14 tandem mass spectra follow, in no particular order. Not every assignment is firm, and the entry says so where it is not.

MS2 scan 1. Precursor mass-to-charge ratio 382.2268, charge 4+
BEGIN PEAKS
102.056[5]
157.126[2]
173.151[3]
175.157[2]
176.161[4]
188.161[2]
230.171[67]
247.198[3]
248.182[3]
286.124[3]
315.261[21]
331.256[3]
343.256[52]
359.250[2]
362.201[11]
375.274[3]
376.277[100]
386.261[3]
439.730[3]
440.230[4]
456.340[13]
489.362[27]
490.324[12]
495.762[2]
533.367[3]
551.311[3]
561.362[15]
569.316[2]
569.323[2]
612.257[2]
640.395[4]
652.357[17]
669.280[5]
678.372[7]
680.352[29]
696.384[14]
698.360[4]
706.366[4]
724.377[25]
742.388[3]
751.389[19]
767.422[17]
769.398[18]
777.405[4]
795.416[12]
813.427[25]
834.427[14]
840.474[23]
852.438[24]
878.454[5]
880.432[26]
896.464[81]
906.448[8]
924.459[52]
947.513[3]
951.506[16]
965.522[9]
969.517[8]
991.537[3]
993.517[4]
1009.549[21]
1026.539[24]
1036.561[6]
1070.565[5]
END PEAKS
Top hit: [TMT6plex]-LLTEAEILK[TMT6plex] + a calcium ion in place of two protons (+37.947 Da) (site open)
Assignment confidence: good, 90%
Next best: none
Peak labels:
| m/z | ion |
|---|---|
| 102.06 | immonium E |
| 230.17 | cleaved tag |
| 315.26 | a1 |
| 343.26 | b1 |
| 359.25 | y1-NH3 |
| 376.28 | y1 |
| 456.34 | b2 |
| 489.36 | y2 |
| 696.38 | a4 |
| 706.37 | b4-H2O |
| 724.38 | b4 |
| 767.42 | a5 |
| 777.41 | b5-H2O |
| 795.42 | b5 |
| 896.46 | a6 |
| 906.45 | b6-H2O |
| 924.46 | b6 |
| 951.51 | y6-H2O |
| 969.52 | y6 |
| 1070.57 | y7 |

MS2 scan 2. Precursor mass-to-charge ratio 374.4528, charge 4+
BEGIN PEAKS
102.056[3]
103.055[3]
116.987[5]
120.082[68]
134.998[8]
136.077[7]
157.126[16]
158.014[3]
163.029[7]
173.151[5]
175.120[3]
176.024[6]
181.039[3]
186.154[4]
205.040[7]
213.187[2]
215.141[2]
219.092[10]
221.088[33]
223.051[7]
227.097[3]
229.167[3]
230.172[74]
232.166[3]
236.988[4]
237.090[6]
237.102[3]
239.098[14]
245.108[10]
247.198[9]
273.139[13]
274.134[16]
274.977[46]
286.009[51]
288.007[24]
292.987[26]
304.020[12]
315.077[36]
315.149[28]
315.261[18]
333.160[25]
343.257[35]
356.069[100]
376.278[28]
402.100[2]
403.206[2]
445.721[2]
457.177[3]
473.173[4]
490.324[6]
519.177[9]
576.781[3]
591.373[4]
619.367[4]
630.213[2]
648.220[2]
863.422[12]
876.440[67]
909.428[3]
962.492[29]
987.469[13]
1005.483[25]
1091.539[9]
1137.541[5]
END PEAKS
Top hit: [TMT6plex]-LFEAYVEK[TMT6plex] with a calcium ion in place of two protons (+37.947 Da); the site is not settled
Assignment confidence: good, 90%
Next best: none
Peak labels:
| m/z | ion |
|---|---|
| 102.06 | immonium E |
| 120.08 | immonium F |
| 136.08 | immonium Y |
| 230.17 | cleaved tag |
| 315.26 | a1 |
| 343.26 | b1 |
| 376.28 | y1 |
| 403.21 | y4++ |
| 490.32 | b2 |
| 576.78 | y7++ |
| 591.37 | a3 |
| 619.37 | b3 |
| 876.44 | y5 |
| 987.47 | y6-H2O |
| 1005.48 | y6 |

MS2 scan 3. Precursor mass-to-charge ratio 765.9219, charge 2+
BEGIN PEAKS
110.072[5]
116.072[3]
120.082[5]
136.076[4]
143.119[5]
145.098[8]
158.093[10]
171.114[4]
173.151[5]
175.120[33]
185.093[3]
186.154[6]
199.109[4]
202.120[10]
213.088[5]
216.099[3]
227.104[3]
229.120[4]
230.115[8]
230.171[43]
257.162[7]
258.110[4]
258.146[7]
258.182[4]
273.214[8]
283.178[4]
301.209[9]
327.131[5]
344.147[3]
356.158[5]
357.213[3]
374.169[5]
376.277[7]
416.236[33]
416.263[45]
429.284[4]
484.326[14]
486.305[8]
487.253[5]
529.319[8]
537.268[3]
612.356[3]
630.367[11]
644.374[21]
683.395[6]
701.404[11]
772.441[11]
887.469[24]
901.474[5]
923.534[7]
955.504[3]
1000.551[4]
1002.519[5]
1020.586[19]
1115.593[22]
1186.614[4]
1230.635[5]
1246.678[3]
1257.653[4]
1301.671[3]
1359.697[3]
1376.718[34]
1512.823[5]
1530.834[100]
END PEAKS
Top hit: [TMT6plex]-ADLTAADLDAAVR
Assignment confidence: firm, 99%
Next best: none
Peak labels:
| m/z | ion |
|---|---|
| 143.12 | internal AV-CO |
| 158.09 | y1-NH3 |
| 171.11 | internal AV |
| 175.12 | y1 |
| 229.12 | internal DL |
| 230.17 | cleaved tag |
| 257.16 | y2-NH3 |
| 258.11 | internal AAD |
| 273.21 | a1 |
| 301.21 | b1 |
| 344.15 | internal DLD |
| 357.21 | internal LTAA |
| 416.24 | b2 |
| 416.26 | y4 |
| 529.32 | b3 |
| 612.36 | b4-H2O |
| 630.37 | b4 |
| 644.37 | y6 |
| 683.40 | b5-H2O |
| 701.40 | b5 |
| 772.44 | b6 |
| 887.47 | b7 |
| 901.47 | y9 |
| 1000.55 | b8 |
| 1002.52 | y10 |
| 1115.59 | b9 |
| 1186.61 | b10 |
| 1230.64 | y12 |
| 1257.65 | b11 |
| 1530.83 | parent |

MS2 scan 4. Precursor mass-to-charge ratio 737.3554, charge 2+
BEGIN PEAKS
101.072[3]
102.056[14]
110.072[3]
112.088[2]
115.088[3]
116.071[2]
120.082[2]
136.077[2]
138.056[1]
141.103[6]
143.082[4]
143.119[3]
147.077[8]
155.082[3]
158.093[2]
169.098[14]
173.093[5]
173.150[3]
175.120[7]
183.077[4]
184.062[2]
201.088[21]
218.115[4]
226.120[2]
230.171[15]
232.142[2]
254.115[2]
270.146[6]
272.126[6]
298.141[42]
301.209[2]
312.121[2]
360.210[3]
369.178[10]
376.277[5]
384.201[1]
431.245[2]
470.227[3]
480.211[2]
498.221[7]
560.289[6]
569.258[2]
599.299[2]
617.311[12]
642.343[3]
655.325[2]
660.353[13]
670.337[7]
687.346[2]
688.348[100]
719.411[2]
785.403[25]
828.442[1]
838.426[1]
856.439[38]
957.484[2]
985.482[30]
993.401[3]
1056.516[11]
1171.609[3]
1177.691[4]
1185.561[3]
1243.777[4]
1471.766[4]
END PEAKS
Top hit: not identified

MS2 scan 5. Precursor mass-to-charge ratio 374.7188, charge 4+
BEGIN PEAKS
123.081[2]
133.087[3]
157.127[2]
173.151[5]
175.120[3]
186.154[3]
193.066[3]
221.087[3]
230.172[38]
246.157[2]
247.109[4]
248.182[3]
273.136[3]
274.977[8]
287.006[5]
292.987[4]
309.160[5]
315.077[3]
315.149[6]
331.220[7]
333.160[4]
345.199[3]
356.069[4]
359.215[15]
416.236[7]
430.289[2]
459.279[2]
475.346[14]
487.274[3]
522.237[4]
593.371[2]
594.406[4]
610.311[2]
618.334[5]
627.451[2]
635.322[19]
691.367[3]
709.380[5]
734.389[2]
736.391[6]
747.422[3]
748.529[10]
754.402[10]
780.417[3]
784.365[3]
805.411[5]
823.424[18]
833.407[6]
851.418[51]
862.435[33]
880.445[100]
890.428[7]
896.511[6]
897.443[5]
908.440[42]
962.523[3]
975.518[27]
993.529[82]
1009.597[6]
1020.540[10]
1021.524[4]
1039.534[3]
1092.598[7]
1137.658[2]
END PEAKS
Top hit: not identified

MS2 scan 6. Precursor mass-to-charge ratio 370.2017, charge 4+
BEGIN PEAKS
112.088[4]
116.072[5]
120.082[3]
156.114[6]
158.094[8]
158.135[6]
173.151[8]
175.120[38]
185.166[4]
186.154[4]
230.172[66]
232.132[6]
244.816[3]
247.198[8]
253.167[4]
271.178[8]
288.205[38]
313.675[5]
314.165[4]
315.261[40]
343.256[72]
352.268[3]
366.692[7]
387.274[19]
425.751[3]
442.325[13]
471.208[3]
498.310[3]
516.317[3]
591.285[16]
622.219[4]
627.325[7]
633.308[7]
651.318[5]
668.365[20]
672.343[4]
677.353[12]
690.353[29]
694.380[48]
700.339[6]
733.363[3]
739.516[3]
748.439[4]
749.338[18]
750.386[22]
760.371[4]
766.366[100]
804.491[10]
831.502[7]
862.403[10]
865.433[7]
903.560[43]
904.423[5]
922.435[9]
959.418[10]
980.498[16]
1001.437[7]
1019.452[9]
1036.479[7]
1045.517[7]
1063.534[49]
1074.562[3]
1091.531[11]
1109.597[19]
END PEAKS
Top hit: [TMT6plex]-IVNGDVPEVLR with a calcium ion in place of two protons (+37.947 Da) (unlocalised)
Assignment confidence: good, 90%
Next best: none
Peak labels:
| m/z | ion |
|---|---|
| 112.09 | immonium R-NH3 |
| 158.09 | y1-NH3 |
| 175.12 | y1 |
| 230.17 | cleaved tag |
| 271.18 | y2-NH3 |
| 288.21 | y2 |
| 315.26 | a1 |
| 343.26 | b1 |
| 387.27 | y3 |
| 442.33 | b2 |
| 498.31 | y4-H2O |
| 516.32 | y4 |
| 749.34 | b5-NH3 |
| 766.37 | b5 |
| 865.43 | b6 |
| 904.42 | y8-H2O |
| 922.44 | y8 |
| 1019.45 | y9-NH3 |
| 1036.48 | y9 |
| 1063.53 | a8 |
| 1091.53 | b8 |

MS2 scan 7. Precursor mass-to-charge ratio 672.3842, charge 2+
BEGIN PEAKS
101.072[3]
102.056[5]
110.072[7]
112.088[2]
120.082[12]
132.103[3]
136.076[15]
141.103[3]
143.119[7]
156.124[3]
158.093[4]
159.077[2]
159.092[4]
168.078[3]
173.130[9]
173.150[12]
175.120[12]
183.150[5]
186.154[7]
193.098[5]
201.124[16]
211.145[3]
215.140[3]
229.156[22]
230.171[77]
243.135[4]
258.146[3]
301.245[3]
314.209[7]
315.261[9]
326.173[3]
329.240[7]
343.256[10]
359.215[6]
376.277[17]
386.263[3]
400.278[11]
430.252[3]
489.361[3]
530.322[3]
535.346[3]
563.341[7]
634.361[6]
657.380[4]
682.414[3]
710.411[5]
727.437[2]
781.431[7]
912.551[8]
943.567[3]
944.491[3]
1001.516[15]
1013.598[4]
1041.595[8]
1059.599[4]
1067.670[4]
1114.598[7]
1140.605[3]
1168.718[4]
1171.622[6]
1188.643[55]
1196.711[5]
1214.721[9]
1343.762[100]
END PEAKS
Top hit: [TMT6plex]-LGYFK[TMT6plex]EE
Assignment confidence: firm, 99%
Next best: none
Peak labels:
| m/z | ion |
|---|---|
| 102.06 | immonium E |
| 120.08 | immonium F |
| 136.08 | immonium Y |
| 230.17 | cleaved tag |
| 315.26 | a1 |
| 343.26 | b1 |
| 400.28 | b2 |
| 535.35 | a3 |
| 563.34 | b3 |
| 634.36 | y3 |
| 682.41 | a4 |
| 710.41 | b4 |
| 781.43 | y4 |
| 944.49 | y5 |
| 1001.52 | y6 |
| 1067.67 | b5 |
| 1168.72 | a6 |
| 1196.71 | b6 |
| 1343.76 | parent |

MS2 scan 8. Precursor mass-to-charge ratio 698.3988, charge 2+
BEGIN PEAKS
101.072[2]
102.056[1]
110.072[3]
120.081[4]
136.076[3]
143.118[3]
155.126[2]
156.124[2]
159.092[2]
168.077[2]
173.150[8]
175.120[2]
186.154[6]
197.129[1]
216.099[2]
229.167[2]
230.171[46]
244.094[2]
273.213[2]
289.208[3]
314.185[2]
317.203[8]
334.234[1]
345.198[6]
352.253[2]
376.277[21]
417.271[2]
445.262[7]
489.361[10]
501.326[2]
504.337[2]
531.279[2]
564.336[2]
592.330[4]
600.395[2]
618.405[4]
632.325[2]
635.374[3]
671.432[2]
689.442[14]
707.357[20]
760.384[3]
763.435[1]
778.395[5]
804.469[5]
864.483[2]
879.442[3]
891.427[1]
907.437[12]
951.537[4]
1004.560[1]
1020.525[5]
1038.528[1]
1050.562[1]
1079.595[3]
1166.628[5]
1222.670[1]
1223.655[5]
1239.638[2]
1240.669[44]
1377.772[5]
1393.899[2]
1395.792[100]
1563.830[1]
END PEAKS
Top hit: [TMT6plex]-SQFDAELK[TMT6plex]
Assignment confidence: firm, 99%
Next best: none
Peak labels:
| m/z | ion |
|---|---|
| 101.07 | immonium Q |
| 102.06 | immonium E |
| 120.08 | immonium F |
| 230.17 | cleaved tag |
| 289.21 | a1 |
| 317.20 | b1 |
| 376.28 | y1 |
| 417.27 | a2 |
| 445.26 | b2 |
| 489.36 | y2 |
| 564.34 | a3 |
| 592.33 | b3 |
| 600.40 | y3-H2O |
| 618.41 | y3 |
| 671.43 | y4-H2O |
| 689.44 | y4 |
| 707.36 | b4 |
| 760.38 | b5-H2O |
| 778.40 | b5 |
| 804.47 | y5 |
| 879.44 | a6 |
| 907.44 | b6 |
| 951.54 | y6 |
| 1020.53 | b7 |
| 1079.60 | y7 |
| 1395.79 | parent |

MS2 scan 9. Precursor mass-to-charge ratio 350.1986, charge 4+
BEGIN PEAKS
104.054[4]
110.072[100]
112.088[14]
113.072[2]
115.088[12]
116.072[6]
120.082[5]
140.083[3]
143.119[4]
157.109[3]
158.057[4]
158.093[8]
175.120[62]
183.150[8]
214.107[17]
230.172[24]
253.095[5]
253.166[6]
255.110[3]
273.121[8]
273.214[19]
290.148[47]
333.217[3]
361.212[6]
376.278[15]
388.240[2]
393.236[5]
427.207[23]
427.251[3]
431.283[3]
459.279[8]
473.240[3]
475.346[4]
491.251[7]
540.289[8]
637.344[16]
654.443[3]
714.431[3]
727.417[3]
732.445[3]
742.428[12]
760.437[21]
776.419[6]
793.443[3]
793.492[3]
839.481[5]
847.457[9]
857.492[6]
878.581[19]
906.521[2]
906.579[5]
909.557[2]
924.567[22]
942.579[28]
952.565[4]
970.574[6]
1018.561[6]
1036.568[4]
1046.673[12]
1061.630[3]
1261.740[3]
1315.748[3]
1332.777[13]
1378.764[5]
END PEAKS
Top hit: [TMT6plex]-M[Oxidation]NLRPLHDR via the M+1 peak
Assignment confidence: firm, 98%
Next best: none
Peak labels:
| m/z | ion |
|---|---|
| 104.05 | immonium M |
| 110.07 | immonium H |
| 112.09 | immonium R-NH3 |
| 157.11 | y1-H2O |
| 158.09 | y1-NH3 |
| 175.12 | y1 |
| 214.11 | y3++ |
| 230.17 | cleaved tag |
| 253.10 | internal HD |
| 273.12 | y2-NH3 |
| 290.15 | y2 |
| 427.21 | y3 |
| 427.25 | b2-CH4SO |
| 473.24 | b2-H2O |
| 491.25 | b2 |
| 540.29 | y4 |
| 637.34 | y5 |
| 732.45 | a4 |
| 742.43 | b4-H2O |
| 760.44 | b4 |
| 776.42 | y6-NH3 |
| 793.44 | y6 |
| 793.49 | b5-CH4SO |
| 839.48 | b5-H2O |
| 857.49 | b5 |
| 906.52 | y7 |
| 906.58 | b6-CH4SO |
| 942.58 | a6 |
| 952.57 | b6-H2O |
| 970.57 | b6 |

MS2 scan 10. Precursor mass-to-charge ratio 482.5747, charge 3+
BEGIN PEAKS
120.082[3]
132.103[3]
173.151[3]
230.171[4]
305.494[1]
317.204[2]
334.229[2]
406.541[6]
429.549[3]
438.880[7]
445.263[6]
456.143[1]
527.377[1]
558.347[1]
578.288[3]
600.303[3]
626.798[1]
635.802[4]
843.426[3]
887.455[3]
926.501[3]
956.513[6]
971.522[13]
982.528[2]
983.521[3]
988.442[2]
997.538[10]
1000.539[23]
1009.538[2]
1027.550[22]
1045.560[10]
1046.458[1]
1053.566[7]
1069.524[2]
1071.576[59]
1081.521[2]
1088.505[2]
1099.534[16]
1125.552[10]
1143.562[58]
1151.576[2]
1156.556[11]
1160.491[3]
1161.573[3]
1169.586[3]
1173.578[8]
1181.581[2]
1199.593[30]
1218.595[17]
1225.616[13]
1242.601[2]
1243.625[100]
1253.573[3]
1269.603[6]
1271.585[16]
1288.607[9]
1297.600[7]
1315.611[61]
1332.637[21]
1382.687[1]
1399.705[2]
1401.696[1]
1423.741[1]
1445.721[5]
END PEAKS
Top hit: no peptide assigned

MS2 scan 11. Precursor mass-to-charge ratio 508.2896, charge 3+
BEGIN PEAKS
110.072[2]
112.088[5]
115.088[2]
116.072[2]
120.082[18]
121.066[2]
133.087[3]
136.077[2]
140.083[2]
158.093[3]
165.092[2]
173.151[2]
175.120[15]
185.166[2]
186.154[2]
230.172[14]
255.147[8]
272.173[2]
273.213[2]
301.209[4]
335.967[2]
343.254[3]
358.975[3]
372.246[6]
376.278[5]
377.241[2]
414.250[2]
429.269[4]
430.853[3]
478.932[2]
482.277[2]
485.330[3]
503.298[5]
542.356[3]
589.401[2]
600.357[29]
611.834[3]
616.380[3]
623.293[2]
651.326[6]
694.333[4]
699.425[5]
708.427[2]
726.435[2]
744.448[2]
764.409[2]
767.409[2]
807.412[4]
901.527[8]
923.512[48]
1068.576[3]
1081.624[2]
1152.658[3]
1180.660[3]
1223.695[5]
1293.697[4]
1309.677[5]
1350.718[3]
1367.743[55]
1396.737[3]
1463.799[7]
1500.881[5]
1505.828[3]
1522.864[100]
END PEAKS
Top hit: none found

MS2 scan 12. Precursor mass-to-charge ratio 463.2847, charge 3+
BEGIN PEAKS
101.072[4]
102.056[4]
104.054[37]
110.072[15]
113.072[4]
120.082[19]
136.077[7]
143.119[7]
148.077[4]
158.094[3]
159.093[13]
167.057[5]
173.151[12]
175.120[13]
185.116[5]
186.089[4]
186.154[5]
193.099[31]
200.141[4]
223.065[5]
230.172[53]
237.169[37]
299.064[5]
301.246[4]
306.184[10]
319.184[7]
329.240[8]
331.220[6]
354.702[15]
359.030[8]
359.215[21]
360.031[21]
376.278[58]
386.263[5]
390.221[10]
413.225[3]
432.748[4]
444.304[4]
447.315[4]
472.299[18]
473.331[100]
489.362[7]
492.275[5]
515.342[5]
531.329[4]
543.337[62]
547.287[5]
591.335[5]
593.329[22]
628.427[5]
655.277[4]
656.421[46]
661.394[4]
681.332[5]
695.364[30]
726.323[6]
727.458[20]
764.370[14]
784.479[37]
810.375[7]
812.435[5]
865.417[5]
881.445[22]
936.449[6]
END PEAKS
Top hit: [TMT6plex]-ELALAGMPK[TMT6plex]
Assignment confidence: firm, 99%
Next best: none
Peak labels:
| m/z | ion |
|---|---|
| 102.06 | immonium E |
| 104.05 | immonium M |
| 230.17 | cleaved tag |
| 237.17 | y2++ |
| 331.22 | a1 |
| 359.22 | b1 |
| 376.28 | y1 |
| 444.30 | a2 |
| 472.30 | b2 |
| 473.33 | y2 |
| 515.34 | a3 |
| 543.34 | b3 |
| 628.43 | a4 |
| 656.42 | b4 |
| 661.39 | y4 |
| 727.46 | b5 |
| 784.48 | b6 |

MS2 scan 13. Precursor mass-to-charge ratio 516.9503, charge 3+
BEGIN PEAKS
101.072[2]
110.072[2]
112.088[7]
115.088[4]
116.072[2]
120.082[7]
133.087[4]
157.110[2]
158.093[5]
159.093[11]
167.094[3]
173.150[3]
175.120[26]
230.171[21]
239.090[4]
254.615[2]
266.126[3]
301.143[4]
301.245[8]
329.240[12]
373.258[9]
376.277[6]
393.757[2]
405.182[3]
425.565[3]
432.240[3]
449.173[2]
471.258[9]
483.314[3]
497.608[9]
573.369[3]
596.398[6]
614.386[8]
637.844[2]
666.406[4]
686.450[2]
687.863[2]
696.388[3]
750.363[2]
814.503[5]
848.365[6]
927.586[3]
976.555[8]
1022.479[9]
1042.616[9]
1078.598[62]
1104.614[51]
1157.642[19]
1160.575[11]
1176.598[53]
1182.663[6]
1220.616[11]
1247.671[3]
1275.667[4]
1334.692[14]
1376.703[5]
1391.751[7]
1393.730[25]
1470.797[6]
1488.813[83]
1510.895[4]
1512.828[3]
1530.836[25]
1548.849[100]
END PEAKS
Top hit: [TMT6plex]-VPGLWAIGDVVR, carrying a calcium ion in place of two protons (+37.947 Da) at an undetermined site
Assignment confidence: good, 90%
Next best: none
Peak labels:
| m/z | ion |
|---|---|
| 112.09 | immonium R-NH3 |
| 157.11 | y1-H2O |
| 158.09 | y1-NH3 |
| 159.09 | immonium W |
| 175.12 | y1 |
| 230.17 | cleaved tag |
| 254.62 | y4-H2O++ |
| 301.25 | a1 |
| 329.24 | b1 |
| 373.26 | y3 |
| 483.31 | b3 |
| 596.40 | b4 |
| 1176.60 | b9 |
| 1220.62 | y11 |
| 1247.67 | a10 |
| 1275.67 | b10 |
| 1548.85 | parent |

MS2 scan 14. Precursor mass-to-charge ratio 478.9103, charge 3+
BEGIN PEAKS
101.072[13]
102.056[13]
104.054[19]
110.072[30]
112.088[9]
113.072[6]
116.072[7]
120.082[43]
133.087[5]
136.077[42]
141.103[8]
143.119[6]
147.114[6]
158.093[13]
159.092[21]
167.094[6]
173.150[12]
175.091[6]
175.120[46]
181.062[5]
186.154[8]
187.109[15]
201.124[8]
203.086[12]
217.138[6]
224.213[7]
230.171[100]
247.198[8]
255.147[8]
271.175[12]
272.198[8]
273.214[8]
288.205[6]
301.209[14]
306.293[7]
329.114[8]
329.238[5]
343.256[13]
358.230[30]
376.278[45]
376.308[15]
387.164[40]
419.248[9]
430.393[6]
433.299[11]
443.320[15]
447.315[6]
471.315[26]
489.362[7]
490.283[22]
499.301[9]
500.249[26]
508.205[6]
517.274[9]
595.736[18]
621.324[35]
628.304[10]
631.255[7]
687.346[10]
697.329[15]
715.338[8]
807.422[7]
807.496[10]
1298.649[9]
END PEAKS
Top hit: RDDLQSVMAMLR
Assignment confidence: firm, 99%
Next best: none
Peak labels:
| m/z | ion |
|---|---|
| 101.07 | immonium Q |
| 104.05 | immonium M |
| 112.09 | immonium R-NH3 |
| 158.09 | y1-NH3 |
| 175.12 | y1 |
| 271.18 | y2-NH3 |
| 288.21 | y2 |
| 387.16 | b3 |
| 419.25 | y3 |
| 490.28 | y4 |
| 500.25 | b4 |
| 621.32 | y5 |
| 628.30 | b5 |
| 687.35 | a6 |
| 697.33 | b6-H2O |
| 715.34 | b6 |
| 807.42 | y7 |

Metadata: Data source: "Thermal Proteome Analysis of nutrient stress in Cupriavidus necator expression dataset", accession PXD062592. The analysed material came from Cupriavidus necator H16. enzyme=trypsin. MS used: Q Exactive. The peak lists were processed by MaxQuant, which moves fragments of known charge to their 1+ m/z.